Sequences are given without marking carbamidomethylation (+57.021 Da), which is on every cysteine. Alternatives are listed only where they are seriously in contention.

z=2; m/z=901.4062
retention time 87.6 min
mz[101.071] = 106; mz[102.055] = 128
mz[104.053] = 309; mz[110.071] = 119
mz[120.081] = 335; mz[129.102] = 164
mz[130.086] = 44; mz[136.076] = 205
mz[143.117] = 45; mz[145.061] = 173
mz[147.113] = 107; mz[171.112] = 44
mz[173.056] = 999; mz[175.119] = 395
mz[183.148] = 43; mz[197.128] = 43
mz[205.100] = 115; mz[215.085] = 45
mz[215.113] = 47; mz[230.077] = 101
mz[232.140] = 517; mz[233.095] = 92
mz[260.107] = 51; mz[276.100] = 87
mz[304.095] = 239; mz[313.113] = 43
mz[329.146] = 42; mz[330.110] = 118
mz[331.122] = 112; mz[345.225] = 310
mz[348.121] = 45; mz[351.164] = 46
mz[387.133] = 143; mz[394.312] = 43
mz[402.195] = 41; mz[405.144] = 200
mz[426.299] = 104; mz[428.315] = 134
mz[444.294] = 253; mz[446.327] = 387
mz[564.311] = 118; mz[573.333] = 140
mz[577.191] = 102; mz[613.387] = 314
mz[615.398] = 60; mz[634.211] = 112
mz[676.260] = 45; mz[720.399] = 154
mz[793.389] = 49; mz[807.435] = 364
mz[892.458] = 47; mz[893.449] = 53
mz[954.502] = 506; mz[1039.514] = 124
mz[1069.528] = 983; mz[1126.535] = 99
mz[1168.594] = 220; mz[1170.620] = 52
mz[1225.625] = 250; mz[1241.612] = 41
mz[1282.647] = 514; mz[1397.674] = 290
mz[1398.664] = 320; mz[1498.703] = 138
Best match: (carb)-EMTDGGVDFSFEVIGR - 0.99
Molecular formula: C77H116N20O28S
Theoretical neutral mass: 1800.7989 Da
Precursor neutral mass: 1800.798 Da
Fragment annotation: 173.06 is b1; 1069.53 is y9; 232.14 is y2; 1282.65 is y12; 954.50 is y8; 175.12 is y1; 807.44 is y7; 120.08 is imm(F); 345.23 is y3; 104.05 is imm(M); 1397.67 is y13; 444.29 is y4; 1225.63 is y11; 304.10 is b2; 1168.59 is y10; 405.14 is b3; 145.06 is a1; 720.40 is y6; 387.13 is b3-H2O; 573.33 is y5; 1498.70 is y14; 102.06 is imm(E); 330.11 is int MTD-H2O; 205.10 is int MT-CO; 331.12 is int TDGG; 634.21 is b6; 577.19 is b5; 230.08 is int DGG; 233.10 is int MT; 276.10 is a2; 215.11 is y2-NH3; 215.09 is int MT-H2O; 348.12 is int MTD; 143.12 is int IG-CO; 171.11 is int IG; 329.15 is int DGGV

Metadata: The sample was obtained from Homo sapiens. Recorded for this sample: material: liver tissue; method: LC-MS/MS, Q Exactive HF. Cleavage enzyme: trypsin. Precursors were fragmented using HCD.